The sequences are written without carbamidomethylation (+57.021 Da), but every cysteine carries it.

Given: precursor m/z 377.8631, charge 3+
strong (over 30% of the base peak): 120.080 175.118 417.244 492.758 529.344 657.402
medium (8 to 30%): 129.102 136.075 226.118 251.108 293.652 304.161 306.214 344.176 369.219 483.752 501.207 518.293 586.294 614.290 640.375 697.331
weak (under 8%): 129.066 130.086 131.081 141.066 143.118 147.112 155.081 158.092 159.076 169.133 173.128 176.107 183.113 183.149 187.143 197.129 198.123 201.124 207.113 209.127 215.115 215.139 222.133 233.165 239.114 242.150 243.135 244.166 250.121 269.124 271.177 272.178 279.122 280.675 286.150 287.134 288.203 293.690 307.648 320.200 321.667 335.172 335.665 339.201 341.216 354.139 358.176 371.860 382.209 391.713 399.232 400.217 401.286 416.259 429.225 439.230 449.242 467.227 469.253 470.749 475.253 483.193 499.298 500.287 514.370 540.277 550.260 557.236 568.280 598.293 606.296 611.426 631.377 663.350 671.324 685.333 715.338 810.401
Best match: EMKPQTIER 0.99
Chemical formula: C47H82N14O16S
Monoisotopic mass: 1130.5754 Da
Mass error: -7.0 ppm
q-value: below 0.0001
Observed mass: 1130.567 Da
Assigned peaks:
y1-17	158.092
y1	175.118
y3^2+	209.127
y2-18	286.150
y2-17	287.134
y2	304.161
b5^2+	307.648
b6^2+	358.176
p-18^3+	371.860
y3-18	399.232
y3-17	400.217
y3	417.244
y4-18	500.287
y4	518.293
b5	614.290
b6-18	697.331
b6	715.338

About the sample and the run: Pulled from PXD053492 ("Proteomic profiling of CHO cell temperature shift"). The biological source of the sample is Cricetulus griseus. The enzyme used for digestion was trypsin. MS/MS on Orbitrap Eclipse, fragmentation by HCD.